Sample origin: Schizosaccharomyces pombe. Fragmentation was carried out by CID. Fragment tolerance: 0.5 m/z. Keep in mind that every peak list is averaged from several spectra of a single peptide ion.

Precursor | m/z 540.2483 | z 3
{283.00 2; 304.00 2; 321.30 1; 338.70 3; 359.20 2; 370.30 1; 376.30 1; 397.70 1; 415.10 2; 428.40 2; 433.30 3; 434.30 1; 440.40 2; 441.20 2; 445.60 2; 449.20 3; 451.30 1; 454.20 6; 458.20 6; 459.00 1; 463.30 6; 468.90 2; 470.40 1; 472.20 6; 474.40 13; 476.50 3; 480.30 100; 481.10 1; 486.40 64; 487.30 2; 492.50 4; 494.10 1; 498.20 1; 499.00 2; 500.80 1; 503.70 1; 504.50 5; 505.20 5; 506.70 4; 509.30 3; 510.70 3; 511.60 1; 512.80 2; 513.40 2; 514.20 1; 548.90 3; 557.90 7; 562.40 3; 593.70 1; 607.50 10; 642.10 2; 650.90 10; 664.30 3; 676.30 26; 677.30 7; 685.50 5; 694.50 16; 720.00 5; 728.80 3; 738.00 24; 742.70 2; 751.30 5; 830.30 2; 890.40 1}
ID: GSSSSVSHTINEEER
Confidence: 99%
Not ruled out: nothing close
Modified residues: none; Calculated mass: 1617.7231 Da; Protein match: Fimbrin (fim1, O59945); Protein positions: 101-115; Order not shown by the fragments: G1-S2, S7-I10, E13-R15
Peak annotations: [(433.30, "y3"), (562.40, "y4"), (676.30, "y5"), (557.90, "y9++"), (607.50, "y10++"), (650.90, "y11++"), (694.50, "y12++"), (738.00, "y13++"), (505.20, "b6"), (472.20, "b10++"), (486.40, "y13-H2O+++"), (677.30, "y5 13C")]